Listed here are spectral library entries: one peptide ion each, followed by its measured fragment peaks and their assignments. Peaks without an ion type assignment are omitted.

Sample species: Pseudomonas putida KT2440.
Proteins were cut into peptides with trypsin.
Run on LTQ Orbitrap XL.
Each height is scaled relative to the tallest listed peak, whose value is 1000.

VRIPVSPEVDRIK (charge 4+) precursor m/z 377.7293
129.102   30 "y1-H2O"
147.113   30 "y1"
199.108   75 "int. PE-CO"
227.101   119 "int. PE"
233.660   137 "b4²⁺"
239.150   110 "b2-NH3"
256.176   277 "b2"
286.167   114 "y7³⁺"
326.709   32 "b6²⁺"
341.265   101 "a3"
369.260   1000 "b3"
428.747   572 "y7²⁺"
472.265   487 "y8²⁺"
531.326   68 "y4"
537.383   64 "a5"
565.382   245 "b5"
630.393   258 "y5"
759.435   288 "y6"
Probability correct: 99%